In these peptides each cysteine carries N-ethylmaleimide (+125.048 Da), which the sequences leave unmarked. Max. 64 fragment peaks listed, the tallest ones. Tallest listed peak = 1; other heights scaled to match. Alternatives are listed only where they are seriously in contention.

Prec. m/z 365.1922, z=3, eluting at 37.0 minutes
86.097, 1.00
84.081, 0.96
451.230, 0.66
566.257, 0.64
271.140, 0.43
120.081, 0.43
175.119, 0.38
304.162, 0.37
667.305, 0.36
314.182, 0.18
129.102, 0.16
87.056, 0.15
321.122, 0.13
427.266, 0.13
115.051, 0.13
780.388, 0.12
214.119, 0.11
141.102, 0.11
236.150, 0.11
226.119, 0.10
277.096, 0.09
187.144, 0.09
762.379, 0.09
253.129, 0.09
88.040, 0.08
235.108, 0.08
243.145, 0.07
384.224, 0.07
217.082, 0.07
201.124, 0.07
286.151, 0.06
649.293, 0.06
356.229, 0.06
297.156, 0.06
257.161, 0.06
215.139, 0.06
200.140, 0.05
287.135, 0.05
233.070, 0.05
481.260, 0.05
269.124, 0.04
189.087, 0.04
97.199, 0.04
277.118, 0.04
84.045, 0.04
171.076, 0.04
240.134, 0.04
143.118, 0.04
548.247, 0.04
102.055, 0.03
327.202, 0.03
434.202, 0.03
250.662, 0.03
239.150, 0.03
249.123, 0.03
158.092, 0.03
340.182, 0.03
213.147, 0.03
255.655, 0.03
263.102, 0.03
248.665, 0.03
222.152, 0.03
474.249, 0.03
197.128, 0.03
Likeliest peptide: AK[GG]LTDFER, firm, 99%
Modified residues: a diglycine remnant of ubiquitin on K2
Molecular formula: C47H76N14O16
Bonds covered: 6 of 7
Protein: Large ribosomal subunit protein eL14 (rpl-14, Q9XVE9)
Position in protein: 102-109
Peak annotations:
84.045	imm. E-H2O
86.097	imm. L/I
88.040	imm. D
102.055	imm. E
120.081	imm. F
158.092	y1-NH3
175.119	y1
187.144	int. LT-CO
189.087	int. TD-CO
197.128	int. LT-H2O
215.139	int. LT
217.082	int. TD
226.119	y3²⁺
235.108	int. DF-CO
249.123	int. FE-CO
255.655	b4-H2O²⁺
263.102	int. DF
277.118	int. FE
286.151	y2-H2O
287.135	y2-NH3
297.156	b2-NH3
304.162	y2
314.182	b2
356.229	int. K[GG]L
427.266	b3
434.202	y3-NH3
451.230	y3
548.247	y4-H2O
566.257	y4
649.293	y5-H2O
667.305	y5
762.379	y6-H2O
780.388	y6

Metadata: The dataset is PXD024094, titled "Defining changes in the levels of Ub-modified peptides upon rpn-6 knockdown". Taxon: Caenorhabditis elegans. Study of how proteasome loss changes ubiquitinated peptides in young adult Caenorhabditis elegans. Day-5 adult worms were fed control vector RNAi or rpn-6 RNAi, and diGly-modified peptides were enriched and quantified label-free. The digest was prepared with trypsin. Mass spectrometer: Q Exactive HF. Fragmentation method: HCD.